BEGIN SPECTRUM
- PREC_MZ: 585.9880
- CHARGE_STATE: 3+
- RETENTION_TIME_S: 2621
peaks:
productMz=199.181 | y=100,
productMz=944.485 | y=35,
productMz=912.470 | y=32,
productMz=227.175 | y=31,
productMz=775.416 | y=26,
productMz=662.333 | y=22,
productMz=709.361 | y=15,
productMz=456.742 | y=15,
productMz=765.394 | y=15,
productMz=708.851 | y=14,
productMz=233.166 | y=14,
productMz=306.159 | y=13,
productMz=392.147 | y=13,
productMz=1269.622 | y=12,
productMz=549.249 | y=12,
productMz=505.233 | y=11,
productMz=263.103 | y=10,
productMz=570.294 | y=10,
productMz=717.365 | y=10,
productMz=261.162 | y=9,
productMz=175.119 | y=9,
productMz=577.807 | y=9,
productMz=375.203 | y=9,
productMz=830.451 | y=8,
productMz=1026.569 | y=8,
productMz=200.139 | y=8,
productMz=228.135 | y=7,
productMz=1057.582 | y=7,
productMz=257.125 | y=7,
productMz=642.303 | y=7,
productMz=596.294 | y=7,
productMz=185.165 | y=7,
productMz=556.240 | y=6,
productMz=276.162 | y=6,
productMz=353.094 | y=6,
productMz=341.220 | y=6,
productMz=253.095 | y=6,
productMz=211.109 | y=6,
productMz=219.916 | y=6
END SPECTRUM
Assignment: LIIFDEIHLLNEMR
Conf.: near certain
Mods: none; Molecular formula: C80H130N20O22S; Precursor mass error: +1.8 ppm; Share of listed intensity explained: 69%; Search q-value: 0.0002; Order not fixed by the main ion series: E6-I7, N11-E12
Peaks accounted for: a2 at 199.181, y7 at 912.470, b2 at 227.175, y6 at 775.416, y5 at 662.333, y7^2 at 456.742, y12^2 at 765.394, y11^2 at 708.851, internal IF-CO at 233.166, y2 at 306.159, internal FDE at 392.147, y10 at 1269.622, y4 at 549.249, internal IFDE at 505.233, internal FD at 263.103, internal IF at 261.162, y1 at 175.119, y9^2 at 577.807, internal LN-CO at 200.139, internal LN at 228.135
Likely also present: ILNLFFFEK, charge 2, m/z 585.83; its peaks: b3 at 341.220, y4 at 570.294, y5 at 717.365, y6 at 830.451, y7 at 944.485

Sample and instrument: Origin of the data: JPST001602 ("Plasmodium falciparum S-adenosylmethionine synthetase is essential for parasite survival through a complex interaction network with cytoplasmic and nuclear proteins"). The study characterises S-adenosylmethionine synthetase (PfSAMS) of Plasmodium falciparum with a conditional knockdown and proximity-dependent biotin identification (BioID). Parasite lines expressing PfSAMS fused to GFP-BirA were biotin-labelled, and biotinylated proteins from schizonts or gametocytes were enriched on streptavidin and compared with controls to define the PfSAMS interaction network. Conditions of this sample: organism: Plasmodium falciparum; strain: NF54; extract: streptavidin pull-down of biotinylated proteins; method: nanoLC-MS/MS Orbitrap Exploris 480 DDA positive mode. The digestion used trypsin. MS2 fragmentation method: HCD.